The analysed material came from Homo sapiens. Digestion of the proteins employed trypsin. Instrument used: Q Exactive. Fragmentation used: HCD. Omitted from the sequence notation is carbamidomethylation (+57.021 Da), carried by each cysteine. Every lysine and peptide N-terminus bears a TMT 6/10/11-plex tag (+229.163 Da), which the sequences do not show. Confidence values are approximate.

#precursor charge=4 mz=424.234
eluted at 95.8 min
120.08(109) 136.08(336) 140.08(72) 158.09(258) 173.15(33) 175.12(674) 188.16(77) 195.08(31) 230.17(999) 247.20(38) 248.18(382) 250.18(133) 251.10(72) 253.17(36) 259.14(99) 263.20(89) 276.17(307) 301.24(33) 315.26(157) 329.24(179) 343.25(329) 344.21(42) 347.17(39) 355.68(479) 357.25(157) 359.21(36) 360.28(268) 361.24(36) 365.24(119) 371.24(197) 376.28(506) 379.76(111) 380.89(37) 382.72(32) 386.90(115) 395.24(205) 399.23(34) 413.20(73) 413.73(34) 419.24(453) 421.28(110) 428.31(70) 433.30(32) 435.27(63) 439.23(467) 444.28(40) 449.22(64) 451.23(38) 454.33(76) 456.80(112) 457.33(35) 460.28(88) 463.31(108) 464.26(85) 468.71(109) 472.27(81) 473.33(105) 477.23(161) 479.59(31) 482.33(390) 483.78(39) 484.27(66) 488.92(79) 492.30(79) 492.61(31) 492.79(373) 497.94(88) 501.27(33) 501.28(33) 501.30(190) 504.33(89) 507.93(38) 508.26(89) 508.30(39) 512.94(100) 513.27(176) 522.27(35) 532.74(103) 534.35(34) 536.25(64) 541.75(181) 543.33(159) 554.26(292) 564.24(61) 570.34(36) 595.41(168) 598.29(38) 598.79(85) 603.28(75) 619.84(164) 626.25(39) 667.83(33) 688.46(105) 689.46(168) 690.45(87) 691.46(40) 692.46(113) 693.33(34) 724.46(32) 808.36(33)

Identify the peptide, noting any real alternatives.
IRLEQDRDYTR
Match probability: 99%

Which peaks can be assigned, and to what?
imm(Y) (136.08) | y1-NH3 (158.09) | y1 (175.12) | intact tag (230.17) | b2++ (250.18) | y2-NH3 (259.14) | y2 (276.17) | a1 (315.26) | b1 (343.25) | y5-NH3++ (347.17) | y5++ (355.68) | b4++ (371.24) | b7+++ (380.89) | y6++ (413.20) | b8+++ (419.24) | b5++ (435.27) | y3 (439.23) | y10+++ (451.23) | y7-NH3++ (468.71) | y7++ (477.23) | b2-NH3 (482.33) | b6-H2O++ (483.78) | b6-NH3++ (484.27) | b6++ (492.79) | y8-H2O++ (532.74) | y4-H2O (536.25) | y8++ (541.75) | y4 (554.26) | b3-NH3 (595.41) | y9++ (598.29) | b8-NH3++ (619.84) | y10-NH3++ (667.83) | y5-NH3 (693.33) | b4-NH3 (724.46) | y6-NH3 (808.36)

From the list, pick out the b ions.
b1, b2, b4, b5, b6, b7 and b8.

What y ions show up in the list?
y1, y2, y3, y4, y5, y6, y7, y8, y9 and y10.

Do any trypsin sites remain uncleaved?
Number missed: 2, directly after R2 and R7.